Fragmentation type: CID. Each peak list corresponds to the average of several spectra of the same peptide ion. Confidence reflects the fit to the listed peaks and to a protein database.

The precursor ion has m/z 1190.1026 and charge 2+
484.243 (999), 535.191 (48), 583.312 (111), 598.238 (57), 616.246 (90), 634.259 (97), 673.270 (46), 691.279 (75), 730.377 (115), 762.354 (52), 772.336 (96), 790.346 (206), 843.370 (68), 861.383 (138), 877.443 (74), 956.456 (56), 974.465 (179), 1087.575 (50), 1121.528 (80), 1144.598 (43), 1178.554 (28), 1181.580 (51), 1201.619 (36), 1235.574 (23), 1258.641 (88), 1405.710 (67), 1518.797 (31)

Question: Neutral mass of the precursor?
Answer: 2378.191 Da, calculated as (m/z − 1.00728) × 2.

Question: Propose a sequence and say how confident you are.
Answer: STSGDSVGVAIFGGGPLFFVPPDR
Certainty: 99%
Alternative assignments: none

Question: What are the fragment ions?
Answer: {"484.243": "y4+", "583.312": "y5+", "730.377": "y6+", "877.443": "y7+", "1087.575": "y9+", "1144.598": "y10+", "1201.619": "y11+", "1258.641": "y12+", "1405.710": "y13+", "1518.797": "y14+", "535.191": "b6+", "634.259": "b7+", "691.279": "b8+", "790.346": "b9+", "861.383": "b10+", "974.465": "b11+", "1121.528": "b12+", "1178.554": "b13+", "1235.574": "b14+", "616.246": "b7-H2O+", "673.270": "b8-H2O+", "772.336": "b9-H2O+", "843.370": "b10-H2O+", "956.456": "b11-H2O+", "762.354": "a9+", "1181.580": "p-NH3++"}

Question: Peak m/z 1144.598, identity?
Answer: m/z: 1144.598 | Ion: y10+ | Description: the last 10 residues (GPLFFVPPDR), charge 1+

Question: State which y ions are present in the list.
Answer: y4, y5, y6, y7, y9, y10, y11, y12, y13 and y14.

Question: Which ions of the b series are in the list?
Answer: b6, b7, b8, b9, b10, b11, b12, b13 and b14.

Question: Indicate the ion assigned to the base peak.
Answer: The signal at m/z 484.243 corresponds to y4+, namely the last 4 residues (PPDR), charge 1+.